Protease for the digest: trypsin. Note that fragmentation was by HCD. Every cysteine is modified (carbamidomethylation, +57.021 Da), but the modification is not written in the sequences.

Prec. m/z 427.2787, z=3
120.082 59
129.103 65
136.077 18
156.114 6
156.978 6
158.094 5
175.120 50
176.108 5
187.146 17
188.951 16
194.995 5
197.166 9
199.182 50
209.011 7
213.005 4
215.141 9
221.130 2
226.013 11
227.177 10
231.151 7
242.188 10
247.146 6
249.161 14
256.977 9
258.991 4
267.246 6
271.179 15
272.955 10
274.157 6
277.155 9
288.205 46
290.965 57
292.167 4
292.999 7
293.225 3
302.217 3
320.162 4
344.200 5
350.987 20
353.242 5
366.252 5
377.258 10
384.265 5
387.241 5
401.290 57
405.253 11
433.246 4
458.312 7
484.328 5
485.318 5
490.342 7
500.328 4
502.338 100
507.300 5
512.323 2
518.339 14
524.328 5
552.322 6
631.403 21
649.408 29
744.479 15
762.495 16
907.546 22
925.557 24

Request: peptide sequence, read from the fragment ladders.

The precursor at m/z 427.2787, charge 3+, has a neutral mass of 1278.814 Da.

The y-ion series, read from the C-terminus, with a start of 19.018 (water plus a proton):
y1 175.120: +156.102 = R
y2 288.205: +113.085 = L/I
y3 401.290: +113.085 = L/I
y4 502.338: +101.048 = T
y5 649.408: +147.070 = F
y6 762.495: +113.087 = L/I
y7 925.557: +163.062 = Y
Gap from the last y ion to MH+: 354.26 = an unassigned stretch

b series, N-terminal residue first, counted from a proton (1.007):
b2 227.177: +226.170 = possibly L/I + L/I
b4 518.339: +291.162 = a gap that could be K + Y

Given the precursor mass, the b ion at 227.177 and the y ion at 925.557 break bonds that are 128.09 apart: K

What the steps support is <226.170>KYLFTLLR; they leave the rest open. Any L could be I.

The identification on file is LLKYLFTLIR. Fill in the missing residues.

Gap 226.170 -> LL (226.168)
Total: 1278.806 Da calculated, 1278.814 Da from the precursor.

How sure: 0.99
Interpreted peaks: 120.082 -> immonium F; 136.077 -> immonium Y; 158.094 -> y1-NH3; 175.120 -> y1; 187.146 -> int. TL-CO; 199.182 -> a2; 215.141 -> int. TL; 227.177 -> b2; 242.188 -> int. LK; 249.161 -> int. YL-CO; 271.179 -> y2-NH3; 277.155 -> int. YL; 288.205 -> y2; 292.167 -> int. KY; 384.265 -> y3-NH3; 401.290 -> y3; 405.253 -> int. LKY; 484.328 -> y4-H2O; 490.342 -> a4; 500.328 -> b4-H2O; 502.338 -> y4; 518.339 -> b4; 552.322 -> int. KYLF; 631.403 -> y5-H2O; 649.408 -> y5; 744.479 -> y6-H2O; 762.495 -> y6; 907.546 -> y7-H2O; 925.557 -> y7